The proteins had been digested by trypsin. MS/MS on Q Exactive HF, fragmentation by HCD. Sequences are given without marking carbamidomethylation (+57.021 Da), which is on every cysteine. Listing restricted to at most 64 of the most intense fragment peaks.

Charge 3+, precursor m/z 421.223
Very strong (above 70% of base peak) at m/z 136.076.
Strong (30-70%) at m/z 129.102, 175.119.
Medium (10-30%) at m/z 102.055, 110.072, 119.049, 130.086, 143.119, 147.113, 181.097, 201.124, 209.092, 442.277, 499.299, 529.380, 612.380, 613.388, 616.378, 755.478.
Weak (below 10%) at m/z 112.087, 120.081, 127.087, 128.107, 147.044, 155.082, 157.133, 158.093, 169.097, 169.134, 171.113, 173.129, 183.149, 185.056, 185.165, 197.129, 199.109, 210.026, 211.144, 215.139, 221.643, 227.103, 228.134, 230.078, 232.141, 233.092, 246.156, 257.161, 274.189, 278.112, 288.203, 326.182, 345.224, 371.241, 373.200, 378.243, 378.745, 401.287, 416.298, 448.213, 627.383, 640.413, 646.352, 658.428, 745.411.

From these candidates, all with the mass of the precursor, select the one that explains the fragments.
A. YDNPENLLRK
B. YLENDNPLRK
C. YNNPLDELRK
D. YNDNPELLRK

D (YNDNPELLRK).

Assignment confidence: 99%
Identified fragments: 102.055 Imm-E; 112.087 Imm-R-NH3; 129.102 y1-H2O; 130.086 y1-NH3; 136.076 Imm-Y; 147.113 y1; 278.112 b2; 378.243 y6^2; 416.298 y3; 529.380 y4; 640.413 y5-H2O; 658.428 y5; 755.478 y6